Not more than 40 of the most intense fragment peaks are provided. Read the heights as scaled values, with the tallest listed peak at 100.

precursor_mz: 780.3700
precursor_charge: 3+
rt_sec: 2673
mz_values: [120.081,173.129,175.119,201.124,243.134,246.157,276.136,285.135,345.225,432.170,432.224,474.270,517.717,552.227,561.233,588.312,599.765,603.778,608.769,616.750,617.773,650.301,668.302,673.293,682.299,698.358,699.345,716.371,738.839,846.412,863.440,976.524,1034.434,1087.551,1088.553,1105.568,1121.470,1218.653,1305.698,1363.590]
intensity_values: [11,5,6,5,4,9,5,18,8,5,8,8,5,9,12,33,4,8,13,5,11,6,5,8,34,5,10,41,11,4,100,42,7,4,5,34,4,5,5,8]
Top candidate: FHM[+15.9949]KEDTESLEIFQNEVAR
Probability correct: 90%
Formula: C101H155N27O35S
Calculated monoisotopic mass: 2338.0900 Da
Precursor error: -0.8 ppm
Matched intensity: 94%
Bond coverage: 13 of 18
Protein's organism: Homo sapiens
Observed mass: 2338.088 Da
Residues the ladder does not order: F1-H2, K4-E8
Identified fragments: immonium F 120.08; internal-SL-CO 173.13; y1+ 175.12; internal-SL 201.12; internal-LE 243.13; y2+ 246.16; internal-M[+15.9949]K 276.14; b2+ 285.14; y3+ 345.23; b3+ 432.17; y7++ 432.22; y4+ 474.27; b8++ 517.72; b9-H2O++ 552.23; b9++ 561.23; y5+ 588.31; b10-H2O++ 608.77; b10++ 617.77; b11-H2O++ 673.29; b11++ 682.30; y6-H2O+ 698.36; y6-NH3+ 699.35; y6+ 716.37; b12++ 738.84; y7-NH3+ 846.41; y7+ 863.44; y8+ 976.52; b8+ 1034.43; y9-H2O+ 1087.55; y9-H2O+ isotope 1088.55; y9+ 1105.57; b9+ 1121.47; y10+ 1218.65; b11+ 1363.59

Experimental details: Organism: Homo sapiens. Fragmentation was carried out by HCD.